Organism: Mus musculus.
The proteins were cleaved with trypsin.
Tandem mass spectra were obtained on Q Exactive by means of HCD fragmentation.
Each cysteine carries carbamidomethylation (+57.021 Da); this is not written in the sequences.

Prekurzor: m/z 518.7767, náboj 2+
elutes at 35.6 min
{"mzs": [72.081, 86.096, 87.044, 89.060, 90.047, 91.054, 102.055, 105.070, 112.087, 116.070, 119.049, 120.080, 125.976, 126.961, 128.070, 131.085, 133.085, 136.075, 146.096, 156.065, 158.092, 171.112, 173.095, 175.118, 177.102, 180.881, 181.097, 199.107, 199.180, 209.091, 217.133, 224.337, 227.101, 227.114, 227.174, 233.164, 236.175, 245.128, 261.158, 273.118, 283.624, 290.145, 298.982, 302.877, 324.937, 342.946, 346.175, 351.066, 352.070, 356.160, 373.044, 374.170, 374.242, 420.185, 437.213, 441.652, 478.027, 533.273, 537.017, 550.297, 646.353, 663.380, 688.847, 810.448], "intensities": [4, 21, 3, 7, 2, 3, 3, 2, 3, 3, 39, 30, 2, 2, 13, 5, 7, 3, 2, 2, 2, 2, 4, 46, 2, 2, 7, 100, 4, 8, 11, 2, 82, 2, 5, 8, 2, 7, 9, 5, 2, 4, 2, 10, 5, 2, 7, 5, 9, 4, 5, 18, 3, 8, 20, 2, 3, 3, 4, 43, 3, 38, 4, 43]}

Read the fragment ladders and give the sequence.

The precursor, m/z 518.7767 with charge state 2+, has neutral mass 1035.539 Da.

Stepping through the y ions from the C-terminus, beginning from water plus a proton (19.018):
y1 175.118: +156.100 = R
y2 290.145: +115.027 = D
y3 437.213: +147.068 = F
y4 550.297: +113.084 = L/I
y5 663.380: +113.083 = L/I
y6 810.448: +147.068 = F
From the final y ion to the whole peptide (MH+): 226.10 = maybe E + P; order not shown

b series from the N-terminal end, starting value H+ (1.007):
b1 156.065: +155.058 = E with the terminal +26.02
b2 227.101: +71.036 = A
b3 374.170: +147.069 = F

The peptide in the match is (+26)-EAFLLFDR, at 1035.539 Da by calculation. Note that the steps do not separate L from I.

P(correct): 0.90
Peaks accounted for: 86.096 is imm(L/I), 102.055 is imm(E), 112.087 is imm(R-NH3), 120.080 is imm(F), 128.070 is a1+, 156.065 is b1+, 158.092 is y1-NH3+, 175.118 is y1+, 199.107 is a2+, 199.180 is LL-CO internal, 209.091 is b2-H2O+, 227.101 is b2+, 227.174 is LL internal, 233.164 is FL-CO internal, 261.158 is FL internal, 273.118 is y2-NH3+, 290.145 is y2+, 346.175 is a3+, 356.160 is b3-H2O+, 374.170 is b3+, 374.242 is FLL internal, 420.185 is y3-NH3+, 437.213 is y3+, 533.273 is y4-NH3+, 550.297 is y4+, 646.353 is y5-NH3+, 663.380 is y5+, 810.448 is y6+